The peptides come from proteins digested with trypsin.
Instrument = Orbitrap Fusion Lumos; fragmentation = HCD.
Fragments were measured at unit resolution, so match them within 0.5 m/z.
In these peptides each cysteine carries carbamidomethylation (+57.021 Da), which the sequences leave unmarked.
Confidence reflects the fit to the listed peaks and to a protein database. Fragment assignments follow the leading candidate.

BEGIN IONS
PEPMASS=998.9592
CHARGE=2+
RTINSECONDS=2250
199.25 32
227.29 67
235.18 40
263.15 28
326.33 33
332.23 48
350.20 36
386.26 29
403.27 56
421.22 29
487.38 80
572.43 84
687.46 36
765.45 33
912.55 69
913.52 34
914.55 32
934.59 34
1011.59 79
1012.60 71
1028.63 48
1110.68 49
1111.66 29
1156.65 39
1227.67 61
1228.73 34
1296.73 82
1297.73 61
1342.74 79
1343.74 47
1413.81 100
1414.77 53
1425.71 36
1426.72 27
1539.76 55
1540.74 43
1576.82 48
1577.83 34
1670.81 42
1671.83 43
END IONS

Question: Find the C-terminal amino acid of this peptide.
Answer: R = arginine.

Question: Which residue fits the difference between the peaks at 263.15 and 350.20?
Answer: Gap 87.05: serine (S), residue mass 87.03.

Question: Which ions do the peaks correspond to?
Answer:
- y(4), 572.43
- y(5) +D, 687.46
- y(8) +NQV, 1028.63
- y(9) +Q, 1156.65
- y(10) +A, 1227.67
- y(11) +D, 1342.74
- y(12) +A, 1413.81
- y(13) +Y, 1576.82
- b(2) +DF, 263.15
- b(3) +S, 350.20
- b(4) +A, 421.22
- b(13), 1425.71
- b(3)-H2O, 332.23
- b(4)-H2O, 403.27
- a(2), 235.18
- y(10) M+1, 1228.73
- y(11) M+1, 1343.74
- y(12) M+1, 1414.77
- b(13) M+1, 1426.72
- y(13) M+1, 1577.83

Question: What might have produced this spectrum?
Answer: DFSAYADAQNQVDHLFR
Match confidence: 99%

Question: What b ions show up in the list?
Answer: b2, b3, b4 and b13.

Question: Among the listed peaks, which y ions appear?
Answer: y4, y5, y8, y9, y10, y11, y12 and y13.

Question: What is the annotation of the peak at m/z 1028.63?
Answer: The peak at m/z 1028.63 is the ion y(8), which here means the last 8 residues (NQVDHLFR), charge 1+.